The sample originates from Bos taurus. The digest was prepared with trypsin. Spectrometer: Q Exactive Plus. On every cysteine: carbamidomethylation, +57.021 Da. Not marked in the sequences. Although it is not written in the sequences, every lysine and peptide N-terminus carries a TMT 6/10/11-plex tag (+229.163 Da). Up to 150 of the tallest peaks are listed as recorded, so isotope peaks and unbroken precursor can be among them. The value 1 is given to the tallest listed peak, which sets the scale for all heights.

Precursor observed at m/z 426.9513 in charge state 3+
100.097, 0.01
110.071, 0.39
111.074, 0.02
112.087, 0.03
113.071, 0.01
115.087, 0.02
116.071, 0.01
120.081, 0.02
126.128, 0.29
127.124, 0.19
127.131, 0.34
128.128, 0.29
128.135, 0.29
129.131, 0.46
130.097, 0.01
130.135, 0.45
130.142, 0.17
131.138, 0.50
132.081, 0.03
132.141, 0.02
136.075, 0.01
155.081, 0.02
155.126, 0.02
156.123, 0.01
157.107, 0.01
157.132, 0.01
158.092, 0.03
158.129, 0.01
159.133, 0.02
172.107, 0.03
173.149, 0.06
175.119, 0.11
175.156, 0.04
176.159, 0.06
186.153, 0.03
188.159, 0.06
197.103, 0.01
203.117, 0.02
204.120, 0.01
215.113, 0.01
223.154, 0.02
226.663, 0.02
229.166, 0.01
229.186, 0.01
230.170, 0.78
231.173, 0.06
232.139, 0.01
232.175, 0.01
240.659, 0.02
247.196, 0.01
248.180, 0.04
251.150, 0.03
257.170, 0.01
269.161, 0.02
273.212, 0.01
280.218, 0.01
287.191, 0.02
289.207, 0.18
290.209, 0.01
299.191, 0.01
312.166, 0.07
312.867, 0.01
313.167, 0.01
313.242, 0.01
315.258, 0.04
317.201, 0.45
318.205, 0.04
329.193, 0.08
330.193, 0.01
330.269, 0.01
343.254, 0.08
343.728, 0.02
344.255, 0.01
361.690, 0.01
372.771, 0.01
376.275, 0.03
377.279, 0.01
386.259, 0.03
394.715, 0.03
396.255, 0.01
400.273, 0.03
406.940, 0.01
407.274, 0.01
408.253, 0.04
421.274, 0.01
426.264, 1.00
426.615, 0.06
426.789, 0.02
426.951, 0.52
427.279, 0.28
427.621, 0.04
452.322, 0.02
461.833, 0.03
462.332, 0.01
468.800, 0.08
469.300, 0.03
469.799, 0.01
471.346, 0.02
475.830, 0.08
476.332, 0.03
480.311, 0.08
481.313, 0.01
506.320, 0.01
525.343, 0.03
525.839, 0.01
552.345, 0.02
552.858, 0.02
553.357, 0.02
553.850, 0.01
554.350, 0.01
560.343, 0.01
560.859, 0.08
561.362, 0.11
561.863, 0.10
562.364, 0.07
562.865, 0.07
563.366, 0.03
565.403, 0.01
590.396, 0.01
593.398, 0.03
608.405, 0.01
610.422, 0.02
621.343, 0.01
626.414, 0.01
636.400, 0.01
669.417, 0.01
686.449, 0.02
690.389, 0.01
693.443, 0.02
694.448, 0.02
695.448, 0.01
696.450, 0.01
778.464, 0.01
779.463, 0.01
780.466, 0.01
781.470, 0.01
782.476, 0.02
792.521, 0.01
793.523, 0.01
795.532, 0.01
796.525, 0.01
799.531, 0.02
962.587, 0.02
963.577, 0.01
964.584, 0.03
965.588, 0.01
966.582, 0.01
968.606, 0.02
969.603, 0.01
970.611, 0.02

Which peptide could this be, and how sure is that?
{"LHLKPGR": "99%"}

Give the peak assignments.
y1+ = 175.119; y2+ = 232.139; y3+ = 329.193; y4+ = 686.449; y4++ = 343.728; y5+ = 799.531; y5++ = 400.273; y6++ = 468.800; y6+++ = 312.867; b1+ = 343.254; b2+ = 480.311; b2++ = 240.659; b3+ = 593.398; b4++ = 475.830; y1-H2O+ = 157.107; y1-NH3+ = 158.092; y2-NH3+ = 215.113; y3-NH3+ = 312.166; y4-NH3+ = 669.417; a1+ = 315.258; a3+ = 565.403; precursor-NH3+++ = 421.274; precursor+++ = 426.951; int HLK = 608.405; immonium H = 110.071; immonium R-NH3 = 112.087; intact tag = 230.170; reporter = 126.128; reporter = 127.124; reporter = 127.131; reporter = 128.128; reporter = 128.135; reporter = 129.131; reporter = 130.135; reporter = 130.142; reporter = 131.138; immonium H 13C = 111.074; reporter 13C = 132.141; intact tag 13C = 231.173; intact tag 13C2 = 232.175; y3-NH3+ 13C = 313.167; y3+ 13C = 330.193; b1+ 13C = 344.255; y6++ 13C = 469.300; y6++ 13C2 = 469.799; b4++ 13C = 476.332; b2+ 13C = 481.313